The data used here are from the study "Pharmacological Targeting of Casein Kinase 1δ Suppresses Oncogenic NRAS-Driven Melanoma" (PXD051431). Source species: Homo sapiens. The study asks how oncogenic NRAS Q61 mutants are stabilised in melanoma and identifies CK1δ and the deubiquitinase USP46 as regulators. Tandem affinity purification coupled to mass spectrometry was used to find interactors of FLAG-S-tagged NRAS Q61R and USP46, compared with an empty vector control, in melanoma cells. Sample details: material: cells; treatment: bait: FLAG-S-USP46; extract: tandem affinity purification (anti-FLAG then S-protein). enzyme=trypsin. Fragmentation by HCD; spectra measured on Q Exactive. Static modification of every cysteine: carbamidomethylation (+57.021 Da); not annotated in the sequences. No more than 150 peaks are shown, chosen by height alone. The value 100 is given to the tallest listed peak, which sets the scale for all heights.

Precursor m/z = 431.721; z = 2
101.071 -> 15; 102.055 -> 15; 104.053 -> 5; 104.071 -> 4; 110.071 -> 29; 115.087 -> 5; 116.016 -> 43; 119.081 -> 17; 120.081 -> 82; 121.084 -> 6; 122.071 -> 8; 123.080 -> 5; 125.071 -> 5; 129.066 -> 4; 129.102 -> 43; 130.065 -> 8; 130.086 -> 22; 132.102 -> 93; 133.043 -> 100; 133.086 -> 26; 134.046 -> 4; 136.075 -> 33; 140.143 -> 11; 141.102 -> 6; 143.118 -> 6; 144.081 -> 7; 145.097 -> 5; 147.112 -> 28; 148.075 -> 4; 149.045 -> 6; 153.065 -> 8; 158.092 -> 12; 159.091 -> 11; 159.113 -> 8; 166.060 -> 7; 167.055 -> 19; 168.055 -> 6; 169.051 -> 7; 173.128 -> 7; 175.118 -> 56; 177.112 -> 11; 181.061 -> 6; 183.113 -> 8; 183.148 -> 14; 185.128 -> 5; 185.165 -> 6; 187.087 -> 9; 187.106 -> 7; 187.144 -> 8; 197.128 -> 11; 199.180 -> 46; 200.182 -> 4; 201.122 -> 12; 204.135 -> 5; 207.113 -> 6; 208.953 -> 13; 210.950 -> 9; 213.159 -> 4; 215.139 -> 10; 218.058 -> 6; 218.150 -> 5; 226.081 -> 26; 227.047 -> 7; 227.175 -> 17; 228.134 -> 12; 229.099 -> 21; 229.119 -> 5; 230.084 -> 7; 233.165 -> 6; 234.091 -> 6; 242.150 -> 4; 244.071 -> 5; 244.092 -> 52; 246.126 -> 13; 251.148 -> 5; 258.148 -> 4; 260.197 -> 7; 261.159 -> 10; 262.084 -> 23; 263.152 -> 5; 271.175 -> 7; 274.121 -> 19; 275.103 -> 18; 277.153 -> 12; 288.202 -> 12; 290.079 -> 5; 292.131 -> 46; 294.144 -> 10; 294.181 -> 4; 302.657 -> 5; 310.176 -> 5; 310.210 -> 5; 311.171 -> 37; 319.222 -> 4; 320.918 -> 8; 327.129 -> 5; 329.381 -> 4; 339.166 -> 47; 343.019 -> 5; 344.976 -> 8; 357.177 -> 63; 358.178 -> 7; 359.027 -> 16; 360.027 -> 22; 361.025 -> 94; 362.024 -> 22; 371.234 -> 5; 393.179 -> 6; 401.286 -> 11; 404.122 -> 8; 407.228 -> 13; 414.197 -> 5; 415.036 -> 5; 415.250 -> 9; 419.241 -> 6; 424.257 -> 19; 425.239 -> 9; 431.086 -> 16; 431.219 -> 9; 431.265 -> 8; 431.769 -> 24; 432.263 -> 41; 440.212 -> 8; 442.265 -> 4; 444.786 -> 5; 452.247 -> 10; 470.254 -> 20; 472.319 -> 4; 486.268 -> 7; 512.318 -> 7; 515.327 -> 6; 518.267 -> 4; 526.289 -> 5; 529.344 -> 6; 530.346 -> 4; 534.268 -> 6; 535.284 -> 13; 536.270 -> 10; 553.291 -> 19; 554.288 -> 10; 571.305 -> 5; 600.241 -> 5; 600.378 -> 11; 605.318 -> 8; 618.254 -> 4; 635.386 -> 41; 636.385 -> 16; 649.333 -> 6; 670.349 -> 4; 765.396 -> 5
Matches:
1) ENLLTCL [strong]
Modified residues: only the fixed ones; Calculated mass: 861.4266 Da; Explained intensity: 25%; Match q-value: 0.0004; Measured neutral mass: 861.427 Da; Cleavage: one end was not made by the enzyme
Assigned peaks: 102.06 (a1), 132.10 (y1), 133.04 (C(cam) immonium), 134.05 (C(cam) immonium M+1), 226.08 (b2-H2O), 244.09 (b2), 274.12 (y2-H2O), 292.13 (y2), 339.17 (b3-H2O), 357.18 (b3), 358.18 (b3 M+1), 393.18 (y3), 442.27 (a4), 452.25 (b4-H2O), 470.25 (b4), 553.29 (b5-H2O), 571.31 (b5)